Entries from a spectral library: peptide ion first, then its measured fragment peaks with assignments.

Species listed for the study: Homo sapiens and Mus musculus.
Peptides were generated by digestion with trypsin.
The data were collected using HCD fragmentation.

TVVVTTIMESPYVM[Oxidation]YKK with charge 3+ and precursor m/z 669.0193
1. 110.071 6%
2. 120.080 11%
3. 129.102 16% "y1-H2O"
4. 130.086 8% "y1-NH3"
5. 136.075 11% "Imm-Y"
6. 147.113 12% "y1"
7. 171.149 11% "int. VV-CO"
8. 173.128 100% "a2"
9. 183.076 11%
10. 187.143 9% "int. TI-CO"
11. 199.144 10% "int. VV"
12. 200.103 15%
13. 201.123 50% "b2"
14. 215.138 7% "int. TI"
15. 284.161 5%
16. 298.176 7%
17. 300.192 15% "b3"
18. 383.229 9%
19. 636.035 11%
20. 656.392 6%
21. 785.424 10%
22. 785.922 11%
23. 794.921 6%
24. 803.897 7% "y13++"
25. 853.427 6% "y14++"
26. 858.950 7%
27. 859.463 9%
28. 880.495 9% "y7-CH4SO"
29. 896.463 7%
30. 902.474 26%
31. 902.972 32% "y15++"
32. 944.488 19% "y7"
33. 946.487 7%
34. 967.523 7% "y8-CH4SO"
35. 1031.519 17% "y8"
36. 1096.562 7% "y9-CH4SO"
37. 1160.562 18% "y9"
38. 1227.603 10% "y10-CH4SO"
39. 1291.602 24% "y10"
40. 1404.698 6% "y11"
Assignment confidence: 0.99

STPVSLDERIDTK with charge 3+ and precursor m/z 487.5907
1. 110.071 50%
2. 116.071 37% "y2-NH3++"
3. 120.081 32%
4. 129.102 87% "y1-H2O"
5. 130.086 32% "y1-NH3"
6. 136.076 56%
7. 143.082 29%
8. 145.097 20%
9. 147.113 68% "y1"
10. 157.097 24%
11. 161.092 35% "a2"
12. 169.133 63%
13. 175.119 40%
14. 189.087 22% "b2"
15. 197.128 44%
16. 215.139 33%
17. 232.141 34%
18. 248.160 58% "y2"
19. 258.145 17% "a3"
20. 275.171 17%
21. 381.209 17% "y6++"
22. 478.742 22%
23. 479.225 23%
24. 524.289 19%
25. 538.783 33% "y9++"
26. 547.285 19%
27. 574.813 27%
28. 592.281 24%
29. 603.324 100%
30. 608.345 40%
31. 636.839 32% "y11++"
32. 638.283 24%
33. 652.860 32%
34. 667.385 21%
35. 672.863 25%
36. 673.331 20%
37. 681.368 94%
38. 761.407 18% "y6"
39. 829.398 25% "b8"
40. 1076.554 45% "y9"
Assignment confidence: 0.99

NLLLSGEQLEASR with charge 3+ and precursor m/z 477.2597
1. 110.071 31%
2. 120.081 44%
3. 129.066 12%
4. 129.102 16%
5. 130.050 9%
6. 136.075 20%
7. 147.112 9%
8. 155.117 10%
9. 159.077 8% "int. AS"
10. 175.118 38% "y1"
11. 183.113 15% "int. LS-H2O"
12. 187.070 10% "int. GE"
13. 197.128 10%
14. 199.180 35% "int. LL-CO"
15. 200.139 74% "a2"
16. 201.123 10% "int. LS"
17. 204.136 8%
18. 215.139 28% "int. LE-CO"
19. 225.099 9%
20. 227.175 21% "int. LL"
21. 228.134 41% "b2"
22. 243.135 13% "int. LE"
23. 251.150 9%
24. 262.152 15% "y2"
25. 333.187 56% "y3"
26. 341.219 51% "b3"
27. 343.186 14% "y6-H2O++"
28. 444.222 15% "y4-H2O"
29. 462.230 100% "y4"
30. 575.314 71% "y5"
31. 614.338 19%
32. 686.346 22% "y6-NH3"
33. 690.334 20%
34. 703.376 25% "y6"
35. 709.345 12%
36. 710.366 14% "b7-NH3"
37. 727.407 9% "b7"
38. 839.399 9%
39. 889.441 14% "y8"
40. 976.471 39% "y9"
Assignment confidence: 0.99